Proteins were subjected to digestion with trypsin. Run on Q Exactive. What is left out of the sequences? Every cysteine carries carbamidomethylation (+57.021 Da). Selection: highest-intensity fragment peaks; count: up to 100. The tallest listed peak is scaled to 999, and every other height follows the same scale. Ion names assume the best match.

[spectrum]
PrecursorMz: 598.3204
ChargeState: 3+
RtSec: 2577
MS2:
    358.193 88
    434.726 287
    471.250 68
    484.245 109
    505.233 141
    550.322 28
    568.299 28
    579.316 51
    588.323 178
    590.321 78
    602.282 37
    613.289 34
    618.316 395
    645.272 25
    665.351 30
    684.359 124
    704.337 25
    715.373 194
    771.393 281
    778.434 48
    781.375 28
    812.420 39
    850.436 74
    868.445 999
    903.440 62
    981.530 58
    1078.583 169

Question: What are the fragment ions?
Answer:
ion	m/z
y_8++	434.726
b_4	471.250
y_4	484.245
internal EIDF	505.233
y_5-H2O	579.316
y_11++	588.323
a_5	590.321
b_5	618.316
y_6	684.359
b_6	715.373
y_7	771.393
b_7	812.420
y_8-H2O	850.436
y_8	868.445
y_9	981.530
y_10	1078.583

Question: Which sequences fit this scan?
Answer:
#1 LEIDFPPLPSSISSYK | 99%

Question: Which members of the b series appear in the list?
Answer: b4, b5, b6 and b7.

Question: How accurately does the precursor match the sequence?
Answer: The error is +5.5 ppm, given a calculated m/z of 598.3171.

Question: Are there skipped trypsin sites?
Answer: Zero.

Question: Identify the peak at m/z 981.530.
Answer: m/z 981.530 represents y_9, namely the last 9 residues (LPSSISSYK), charge 1+.